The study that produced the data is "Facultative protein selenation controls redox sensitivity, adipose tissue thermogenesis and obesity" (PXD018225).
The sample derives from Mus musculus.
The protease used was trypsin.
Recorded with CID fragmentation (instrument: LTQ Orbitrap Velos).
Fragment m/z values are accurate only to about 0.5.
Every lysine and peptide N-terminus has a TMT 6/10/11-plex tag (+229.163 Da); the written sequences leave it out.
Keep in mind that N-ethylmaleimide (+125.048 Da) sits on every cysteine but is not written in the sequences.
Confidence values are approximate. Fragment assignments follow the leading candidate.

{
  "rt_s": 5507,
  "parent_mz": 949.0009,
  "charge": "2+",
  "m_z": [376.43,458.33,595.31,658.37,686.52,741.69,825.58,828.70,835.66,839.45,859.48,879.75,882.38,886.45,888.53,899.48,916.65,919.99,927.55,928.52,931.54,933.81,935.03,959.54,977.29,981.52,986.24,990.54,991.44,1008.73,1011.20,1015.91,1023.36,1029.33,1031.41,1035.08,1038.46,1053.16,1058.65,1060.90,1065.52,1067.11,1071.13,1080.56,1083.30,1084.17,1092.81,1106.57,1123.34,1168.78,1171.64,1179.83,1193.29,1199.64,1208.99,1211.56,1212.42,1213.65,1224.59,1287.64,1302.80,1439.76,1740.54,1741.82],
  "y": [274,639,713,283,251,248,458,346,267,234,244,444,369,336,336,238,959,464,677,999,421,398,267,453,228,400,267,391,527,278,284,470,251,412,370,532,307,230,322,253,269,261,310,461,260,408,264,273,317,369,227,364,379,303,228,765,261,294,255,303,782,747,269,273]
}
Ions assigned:
y(6)+	859.48
y(7)+ +G	916.65
y(10)+ +PVV	1211.56
y(11)+ +C	1439.76
b(2)+ +LD	458.33
b(3)+ +C	686.52
b(5)+ +PV	882.38
b(6)+ +V	981.52
b(7)+ +G	1038.46
b(8)+ +W	1224.59
y(7)-NH3+	899.48
a(3)+	658.37
y(10)+ M+1	1212.42
Putative peptide: LDCPVVGWQQELR
Probability: 99%
Molecular formula: C82[13C]4H134N21[15N]O24S
Monoisotopic mass: 1895.9767 Da
Error: +5.6 ppm
Matched intensity: 23%
Cleavages seen: 6 of 12
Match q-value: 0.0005
Protein match: Dehydrogenase/reductase SDR family member 13 (Dhrs13, Q5SS80)
Location: 183-195
Organism: Mus musculus